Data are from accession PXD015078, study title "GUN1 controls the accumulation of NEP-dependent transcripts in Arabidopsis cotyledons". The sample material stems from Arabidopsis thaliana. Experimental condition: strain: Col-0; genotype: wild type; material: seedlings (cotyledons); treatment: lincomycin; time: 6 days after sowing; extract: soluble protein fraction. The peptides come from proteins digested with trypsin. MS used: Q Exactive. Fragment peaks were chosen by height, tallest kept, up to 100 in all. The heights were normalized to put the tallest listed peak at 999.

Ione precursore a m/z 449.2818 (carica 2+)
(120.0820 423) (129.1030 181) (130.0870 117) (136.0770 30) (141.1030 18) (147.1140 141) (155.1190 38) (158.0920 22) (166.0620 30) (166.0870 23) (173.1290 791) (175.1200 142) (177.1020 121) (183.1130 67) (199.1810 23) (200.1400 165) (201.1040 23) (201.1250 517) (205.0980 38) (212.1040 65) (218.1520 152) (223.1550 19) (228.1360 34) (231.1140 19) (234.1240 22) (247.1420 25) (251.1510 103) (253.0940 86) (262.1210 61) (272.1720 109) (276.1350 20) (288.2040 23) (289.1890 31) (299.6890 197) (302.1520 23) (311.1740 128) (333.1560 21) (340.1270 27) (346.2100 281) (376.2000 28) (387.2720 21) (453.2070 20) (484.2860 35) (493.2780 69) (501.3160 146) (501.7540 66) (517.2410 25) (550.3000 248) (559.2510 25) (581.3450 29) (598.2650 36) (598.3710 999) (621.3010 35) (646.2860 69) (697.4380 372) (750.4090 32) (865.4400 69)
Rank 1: SIVPNVIR, probability 99%
Mods: none | Chemical formula: C40H72N12O11 | Precursor mass error: +5.2 ppm
Fragment ions: 158.0920: y1-NH3, 173.1290: a2, 175.1200: y1, 183.1130: b2-H2O, 201.1250: b2, 212.1040: int PN, 288.2040: y2, 299.6890: y5^2, 311.1740: int VPN, 387.2720: y3, 484.2860: y4-NH3, 493.2780: b5-H2O, 501.3160: y4, 581.3450: y5-NH3, 598.3710: y5, 697.4380: y6